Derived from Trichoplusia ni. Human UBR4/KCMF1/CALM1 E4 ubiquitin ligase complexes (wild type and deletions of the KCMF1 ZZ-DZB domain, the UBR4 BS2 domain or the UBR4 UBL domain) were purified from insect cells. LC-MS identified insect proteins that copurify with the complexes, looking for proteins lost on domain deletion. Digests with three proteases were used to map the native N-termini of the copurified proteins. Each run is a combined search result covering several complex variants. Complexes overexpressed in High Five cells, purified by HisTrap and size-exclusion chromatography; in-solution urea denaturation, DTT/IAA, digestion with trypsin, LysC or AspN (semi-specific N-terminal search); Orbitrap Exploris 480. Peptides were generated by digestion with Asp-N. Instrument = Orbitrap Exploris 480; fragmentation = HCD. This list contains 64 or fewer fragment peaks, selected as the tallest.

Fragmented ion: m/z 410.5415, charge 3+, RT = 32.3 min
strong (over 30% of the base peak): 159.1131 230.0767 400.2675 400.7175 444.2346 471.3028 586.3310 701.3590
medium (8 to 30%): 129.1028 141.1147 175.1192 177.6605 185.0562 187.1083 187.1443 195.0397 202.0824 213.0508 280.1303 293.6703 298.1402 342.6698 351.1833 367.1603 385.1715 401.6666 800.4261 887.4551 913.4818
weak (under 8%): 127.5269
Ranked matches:
1) DNLSVDDAPKR - 99%
Modified residues: none
Molecular formula: C50H84N16O20
Bond coverage: 8 of 10
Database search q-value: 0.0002
From protein: Kinesin-like protein KIF20B isoform X1 (LOC113499871, A0A7E5W7P1)
Precursor neutral mass: 1228.603 Da
Assigned peaks: 701.3590 = y6; 159.1131 = internal SV-CO; 471.3028 = y4; 230.0767 = b2; 586.3310 = y5; 400.2675 = y3; 400.7175 = y7++; 444.2346 = y8++; 351.1833 = y6++; 187.1083 = internal SV; 202.0824 = a2; 887.4551 = y8; 213.0508 = b2-NH3; 175.1192 = y1; 800.4261 = y7; 342.6698 = y6-NH3++; 293.6703 = y5++